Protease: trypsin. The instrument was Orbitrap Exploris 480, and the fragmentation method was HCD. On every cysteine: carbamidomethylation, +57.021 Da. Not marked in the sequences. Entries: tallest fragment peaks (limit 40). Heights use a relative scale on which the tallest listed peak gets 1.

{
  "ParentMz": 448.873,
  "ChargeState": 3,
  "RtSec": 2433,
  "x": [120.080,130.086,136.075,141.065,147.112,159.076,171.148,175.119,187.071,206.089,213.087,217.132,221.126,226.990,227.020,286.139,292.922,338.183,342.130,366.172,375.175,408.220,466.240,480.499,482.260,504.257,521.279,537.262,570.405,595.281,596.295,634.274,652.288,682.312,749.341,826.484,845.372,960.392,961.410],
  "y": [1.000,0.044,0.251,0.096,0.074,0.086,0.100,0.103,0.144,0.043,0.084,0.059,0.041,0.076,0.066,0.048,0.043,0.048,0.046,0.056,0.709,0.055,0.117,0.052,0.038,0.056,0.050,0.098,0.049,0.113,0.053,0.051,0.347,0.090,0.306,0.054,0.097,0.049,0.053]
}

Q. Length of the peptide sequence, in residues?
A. 11 residues long.

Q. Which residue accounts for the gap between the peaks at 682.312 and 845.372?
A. They sit 163.060 apart, and that matches tyrosine (Y) (residue mass 163.063).

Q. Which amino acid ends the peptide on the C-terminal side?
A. R = arginine.

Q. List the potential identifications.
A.
#1 GEVVDYSEQYR, high, 99%

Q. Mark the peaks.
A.
immonium Y 136.075
a2 159.076
y1 175.119
b2 187.071
b3 286.139
y2 338.183
y3 466.240
y4 595.281
y5 682.312
y6 845.372
y7 960.392

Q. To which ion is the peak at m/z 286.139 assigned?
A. The peak at m/z 286.139 belongs to b3, i.e. the first 3 residues (GEV), charge 1+.

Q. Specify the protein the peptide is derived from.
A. Histone acetyltransferase KAT6A (KAT6A, Q92794), residues 428 to 438.